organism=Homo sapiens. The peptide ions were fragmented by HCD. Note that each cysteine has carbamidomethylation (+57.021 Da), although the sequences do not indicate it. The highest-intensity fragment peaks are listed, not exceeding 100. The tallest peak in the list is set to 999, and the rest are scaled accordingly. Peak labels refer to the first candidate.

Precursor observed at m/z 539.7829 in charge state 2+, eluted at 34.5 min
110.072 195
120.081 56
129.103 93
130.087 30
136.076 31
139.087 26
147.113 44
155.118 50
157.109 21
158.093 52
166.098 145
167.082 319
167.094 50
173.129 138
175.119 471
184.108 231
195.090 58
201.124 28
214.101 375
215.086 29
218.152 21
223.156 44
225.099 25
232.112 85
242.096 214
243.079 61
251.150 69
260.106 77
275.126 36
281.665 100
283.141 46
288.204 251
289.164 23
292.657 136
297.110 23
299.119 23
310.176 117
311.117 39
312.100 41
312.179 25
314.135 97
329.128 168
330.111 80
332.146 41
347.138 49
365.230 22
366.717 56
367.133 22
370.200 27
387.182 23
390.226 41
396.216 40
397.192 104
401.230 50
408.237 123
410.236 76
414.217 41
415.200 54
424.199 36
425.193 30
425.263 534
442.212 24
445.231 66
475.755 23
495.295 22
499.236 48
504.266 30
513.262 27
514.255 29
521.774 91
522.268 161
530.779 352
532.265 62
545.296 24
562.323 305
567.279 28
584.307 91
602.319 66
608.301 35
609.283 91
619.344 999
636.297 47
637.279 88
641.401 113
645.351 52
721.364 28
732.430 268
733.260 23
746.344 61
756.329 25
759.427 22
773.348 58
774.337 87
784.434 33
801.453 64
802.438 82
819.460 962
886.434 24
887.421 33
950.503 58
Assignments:
175.119: y1
288.204: y2
425.263: y3
562.323: y4
281.665: y4 2+
619.344: y5
310.176: y5 2+
732.430: y6
366.717: y6 2+
819.460: y7
410.236: y7 2+
950.503: y8
475.755: y8 2+
260.106: b2
347.138: b3
157.109: y1-H2O
158.093: y1-NH3
408.237: y3-NH3
545.296: y4-NH3
602.319: y5-NH3
801.453: y7-H2O
802.438: y7-NH3
401.230: y7-H2O 2+
242.096: b2-H2O
243.079: b2-NH3
329.128: b3-H2O
330.111: b3-NH3
442.212: b4-H2O
499.236: b5-H2O
636.297: b6-H2O
637.279: b6-NH3
773.348: b7-H2O
774.337: b7-NH3
387.182: b7-H2O 2+
886.434: b8-H2O
887.421: b8-NH3
232.112: a2
530.779: prec-H2O 2+
167.094: int GH-CO
173.129: int SI-CO
195.090: int GH
201.124: int SI
223.156: int HI-CO
251.150: int HI
275.126: int HH
332.146: int GHH
445.231: int IGHH
110.072: Imm-H
Candidates:
  QMSIGHHIR, 99%
Modified residues: none
Chemical formula: C45H75N17O12S
Calculated mass: 1077.5502 Da
Mass error: +1.0 ppm
Intensity explained: 67%
Bond coverage: 8 of 8
From protein: Myeloid leukemia factor 2 (MLF2, Q15773)
Taxon: Homo sapiens
Measured neutral mass: 1077.551 Da
Residues whose order the peaks leave open: none